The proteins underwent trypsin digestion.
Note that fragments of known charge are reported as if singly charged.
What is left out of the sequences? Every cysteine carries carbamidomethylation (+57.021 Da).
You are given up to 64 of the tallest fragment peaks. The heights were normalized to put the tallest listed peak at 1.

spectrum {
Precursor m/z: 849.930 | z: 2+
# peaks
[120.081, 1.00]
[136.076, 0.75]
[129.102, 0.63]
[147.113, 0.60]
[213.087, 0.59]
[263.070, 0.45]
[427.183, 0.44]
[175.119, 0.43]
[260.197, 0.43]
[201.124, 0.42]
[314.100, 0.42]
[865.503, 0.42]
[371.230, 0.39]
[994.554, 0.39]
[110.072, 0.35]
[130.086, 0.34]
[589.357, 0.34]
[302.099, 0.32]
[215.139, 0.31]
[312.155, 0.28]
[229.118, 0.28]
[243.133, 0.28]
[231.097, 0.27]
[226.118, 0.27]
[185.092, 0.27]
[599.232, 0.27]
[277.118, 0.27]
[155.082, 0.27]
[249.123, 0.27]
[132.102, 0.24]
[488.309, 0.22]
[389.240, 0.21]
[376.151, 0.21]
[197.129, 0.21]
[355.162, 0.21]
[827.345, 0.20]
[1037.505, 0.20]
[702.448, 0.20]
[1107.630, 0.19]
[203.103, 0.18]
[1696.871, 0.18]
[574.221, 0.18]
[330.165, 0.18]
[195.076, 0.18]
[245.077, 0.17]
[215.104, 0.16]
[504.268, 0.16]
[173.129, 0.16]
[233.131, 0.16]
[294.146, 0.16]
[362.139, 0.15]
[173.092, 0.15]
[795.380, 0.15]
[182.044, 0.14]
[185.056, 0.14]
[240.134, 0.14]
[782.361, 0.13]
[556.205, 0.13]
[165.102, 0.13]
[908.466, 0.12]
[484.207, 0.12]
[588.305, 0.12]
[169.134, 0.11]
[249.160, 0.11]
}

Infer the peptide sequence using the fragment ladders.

The precursor sits at m/z 849.930 with charge 2+, so the neutral mass is 1697.845 Da.

In the y series, reading runs from the C-terminus and begins at water plus a proton (19.018):
y1 147.113: +128.095 = K
y2 260.197: +113.084 = L/I
y3 389.240: +129.043 = E
y4 488.309: +99.069 = V
y5 589.357: +101.048 = T
y6 702.448: +113.091 = L/I
y7 865.503: +163.055 = Y
y8 994.554: +129.051 = E
y9 1107.630: +113.076 = L/I
Delta (MH+ - last y): 591.22 = an unresolved gap

b ladder, read from the N-terminal end, beginning with a proton (1.007):
b2 231.097: +230.090 = possibly E + T, or M + V (order not shown)
b3 330.165: +99.068 = V

Across the two ladders, b 330.165 to the complement of y 1107.630: 262.06 = possibly D + M(+15.99), or M + M (order not shown)

Result: [230.090 Da]V[262.06 Da]LEYLTVELK, incomplete where a mass is shown. Any L could be I.

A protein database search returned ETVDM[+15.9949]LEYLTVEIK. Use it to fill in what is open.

230.090 = ET (calculated 230.090)
262.06 = DM[+15.9949] (calculated 262.062)
Calculated mass 1697.843 Da; observed 1697.845 Da.

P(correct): 0.99
Fragment matches: 136.076 = imm(Y); 129.102 = y1-H2O+; 147.113 = y1+; 213.087 = b2-H2O+; 427.183 = b4-H2O+; 260.197 = y2+; 865.503 = y7+; 371.230 = y3-H2O+; 994.554 = y8+; 130.086 = y1-NH3+; 589.357 = y5+; 312.155 = b3-H2O+; 231.097 = b2+; 488.309 = y4+; 389.240 = y3+; 376.151 = DM[+15.9949]L internal; 702.448 = y6+; 1107.630 = y9+; 203.103 = a2+; 574.221 = b5-H2O+; 330.165 = b3+; 362.139 = VDM[+15.9949] internal